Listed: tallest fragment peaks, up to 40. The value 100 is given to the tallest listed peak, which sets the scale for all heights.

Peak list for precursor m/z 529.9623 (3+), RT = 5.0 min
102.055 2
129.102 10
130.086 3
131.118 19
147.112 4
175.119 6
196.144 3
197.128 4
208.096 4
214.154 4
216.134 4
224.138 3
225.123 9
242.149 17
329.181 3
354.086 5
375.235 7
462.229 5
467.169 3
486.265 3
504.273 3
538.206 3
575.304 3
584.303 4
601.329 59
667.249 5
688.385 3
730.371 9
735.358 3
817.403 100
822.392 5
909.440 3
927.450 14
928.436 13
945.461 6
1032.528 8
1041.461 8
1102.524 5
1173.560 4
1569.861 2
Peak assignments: 147.112 = y1 +K, 462.229 = y4 +SNN, 735.358 = y7 +SSV, 822.392 = y8 +S, 1032.528 = y10 +PL, 242.149 = b2 +QL, 129.102 = y1-H2O, 130.086 = y1-NH3, 224.138 = b2-H2O, 225.123 = b2-NH3, 214.154 = a2
First choice: QLVSKPLSSSVSNNK (prob. 90%)
Modified residues: none
Elemental formula: C67H118N20O24
Monoisotopic mass: 1586.8628 Da
Precursor mass error: +1.4 ppm
Bonds covered: 6 of 14
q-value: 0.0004
Precursor neutral mass: 1586.865 Da
Order taken from the database: Q1-L2, V3-K5, P6-L7, S9-V11, S12-N14

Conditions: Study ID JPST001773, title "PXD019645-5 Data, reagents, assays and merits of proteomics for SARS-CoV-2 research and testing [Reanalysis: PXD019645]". The proteins had been digested by trypsin. Instrument: Orbitrap Fusion Lumos.